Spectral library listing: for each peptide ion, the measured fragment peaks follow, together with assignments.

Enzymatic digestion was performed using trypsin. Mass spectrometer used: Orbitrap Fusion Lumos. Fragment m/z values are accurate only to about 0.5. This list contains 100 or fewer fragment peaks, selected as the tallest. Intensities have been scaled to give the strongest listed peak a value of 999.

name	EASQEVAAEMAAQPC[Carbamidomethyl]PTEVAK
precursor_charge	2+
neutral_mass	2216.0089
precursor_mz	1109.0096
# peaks
129.1 | 57 = y1-H2O
147.1 | 58 = y1
175.2 | 137
183.2 | 63 = b2-H2O
198.2 | 51
199.1 | 53
200.2 | 58 = y2-H2O
201.2 | 106 = b2 or y2-NH3
216.2 | 190
218.1 | 121 = y2
229.2 | 59
234.3 | 53
240.2 | 53
241.1 | 49
258.1 | 229
269.2 | 82
272.3 | 92
283.2 | 51
287.2 | 106
310.2 | 50
317.3 | 65 = y3
328.1 | 115
345.2 | 180
357.2 | 114
358.2 | 48
368.3 | 48
369.1 | 61
371.3 | 53
380.2 | 132
381.3 | 60
398.1 | 163 = b4-H2O
399.2 | 106
402.3 | 48
409.0 | 66
411.2 | 78
416.2 | 147 = b4
427.3 | 191
429.3 | 67 = y4-NH3
444.3 | 77
446.3 | 52 = y4
456.2 | 117
469.3 | 59
470.4 | 60
474.2 | 74
480.3 | 73
482.2 | 166
487.3 | 58
488.3 | 51
497.4 | 57
499.2 | 48
500.3 | 63
515.3 | 125
523.2 | 56
527.2 | 292 = b5-H2O
528.2 | 86
545.3 | 286 = b5
549.3 | 60
555.4 | 53
567.3 | 136
568.3 | 52
573.4 | 55
585.3 | 174
586.4 | 85
598.4 | 48
603.3 | 66
608.9 | 84
611.3 | 57
616.3 | 106 = a6
626.3 | 173 = b6-H2O
627.3 | 52
644.3 | 578 = b6 or y6
645.3 | 117
657.3 | 50
670.4 | 49
678.4 | 50
684.3 | 224
687.3 | 85 = a7
697.3 | 86 = b7-H2O
715.4 | 110 = b7
755.4 | 77
769.7 | 55
783.5 | 123
786.4 | 124 = b8 or y7-H2O
804.4 | 53 = y7
812.5 | 59
883.6 | 85
897.5 | 53 = b9-H2O
900.5 | 50
901.5 | 999 = y8
902.6 | 101 = y8 13C
915.3 | 96 = b9
998.5 | 53
1011.6 | 56
1012.5 | 203 = y9-NH3
1013.6 | 86 = y9-NH3 13C
1029.6 | 68 = y9
1044.6 | 113 = y20(2+)
1100.6 | 179 = y10
1171.6 | 76
1302.7 | 107 = y12
Probability: 99%

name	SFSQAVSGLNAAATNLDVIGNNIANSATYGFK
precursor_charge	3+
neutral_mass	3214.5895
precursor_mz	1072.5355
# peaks
120.2 | 129 = Imm-F
130.1 | 131
147.1 | 248 = y1
186.1 | 108
187.2 | 157
207.1 | 360 = a2
215.2 | 116
216.1 | 366
228.1 | 209
235.1 | 370 = b2
246.1 | 117
252.2 | 110
269.2 | 163
270.3 | 135
286.1 | 149
287.2 | 270
294.3 | 128
304.2 | 122
322.2 | 120 = b3
328.3 | 133
329.3 | 112
339.2 | 133
343.3 | 185
351.2 | 593 = y3
355.1 | 114
368.3 | 134
371.2 | 111
382.2 | 133
386.2 | 175
399.2 | 212
400.2 | 124
425.3 | 121
426.3 | 145
427.3 | 144
429.2 | 138
432.2 | 247 = b4-H2O
435.4 | 108
442.2 | 131
443.2 | 166
444.2 | 380 = y8(2+)
450.2 | 129 = b4
456.3 | 112
462.3 | 110
468.3 | 129
470.2 | 126
471.3 | 149
486.2 | 244
496.3 | 135
497.2 | 224 = y4-NH3
498.3 | 178
503.2 | 340 = b5-H2O
504.3 | 184
514.2 | 666 = y4
515.2 | 337
516.3 | 119
521.2 | 508 = b5
522.1 | 123 = b5 13C
542.3 | 138
543.2 | 134
567.2 | 201
568.2 | 186
575.3 | 157
577.2 | 170
584.3 | 141
585.3 | 242
586.3 | 188
596.3 | 115
597.4 | 120
602.3 | 271 = b6-H2O
603.3 | 113 = b6-H2O 13C
608.4 | 108
613.3 | 157
614.2 | 141
615.3 | 433 = y5
616.3 | 137 = y5 13C
620.3 | 417 = b6
639.2 | 110
647.4 | 124
656.3 | 118
668.3 | 108 = y6-H2O
686.3 | 369 = y6
689.3 | 112 = b7-H2O
707.4 | 119 = b7
773.4 | 412 = y7
859.4 | 148 = b9-H2O
860.5 | 111
877.4 | 117 = b9
887.4 | 422 = y8
888.3 | 208 = y8 13C
905.5 | 122
941.4 | 180
958.4 | 999 = y9
959.4 | 391 = y9 13C
1028.4 | 180
1045.5 | 120 = b11-NH3
1133.4 | 126
1185.6 | 123 = y11
1356.5 | 400 = y13
1357.6 | 257 = y13 13C
1469.7 | 115 = y14
Probability: 99%

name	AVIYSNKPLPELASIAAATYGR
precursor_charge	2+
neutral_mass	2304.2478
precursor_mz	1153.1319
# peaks
129.1 | 386
136.1 | 184 = Imm-Y
143.1 | 112 = a2
171.1 | 161 = b2
175.2 | 210 = y1
181.2 | 111
199.3 | 202
215.2 | 127
226.2 | 231
227.3 | 180
239.2 | 121
243.2 | 412
244.2 | 112
256.1 | 80 = a3
277.2 | 171
284.2 | 999 = b3
285.3 | 227
286.2 | 90
292.2 | 129
295.1 | 129
312.3 | 100
313.3 | 162
316.2 | 84
330.2 | 233
331.2 | 118
339.3 | 84
353.2 | 82
355.3 | 140
357.3 | 101
365.2 | 108
366.2 | 83
369.3 | 141
371.3 | 96
395.4 | 149 = y3
399.3 | 159
403.1 | 79
404.3 | 79
411.3 | 90
419.3 | 153 = a4
433.3 | 80
447.3 | 180 = b4
458.3 | 101
460.3 | 112
475.3 | 79
476.2 | 246
478.3 | 97 = y4-H2O
486.2 | 91
488.4 | 115
493.3 | 138
494.3 | 159
496.4 | 167 = y4
512.3 | 170
516.4 | 91
527.3 | 85
531.2 | 83
532.2 | 473
533.3 | 129
534.4 | 171 = b5
537.6 | 84
549.2 | 90 = y5-H2O
557.4 | 100
560.2 | 84
567.3 | 129 = y5
580.4 | 79
589.0 | 101
622.4 | 91
630.2 | 120
638.3 | 95 = y6
647.4 | 112
680.4 | 121
686.2 | 80
689.0 | 107
703.5 | 126
704.4 | 86
709.5 | 149 = y7
759.5 | 161 = b7-NH3
778.4 | 280
822.3 | 86 = y8
829.7 | 214 = y16(2+)
846.6 | 128
873.3 | 111
874.6 | 80
891.5 | 103 = y9-H2O
909.5 | 217 = y9
930.5 | 126
962.5 | 174 = y10-H2O
986.7 | 128
1011.8 | 136
1050.5 | 218
1051.4 | 113
1094.8 | 80
1132.5 | 245
1136.3 | 90
1145.1 | 108
1166.7 | 98
1319.6 | 304 = y13
1320.7 | 288 = y13 13C
1529.8 | 302 = y15
1530.9 | 567
1531.9 | 110
Probability: 99%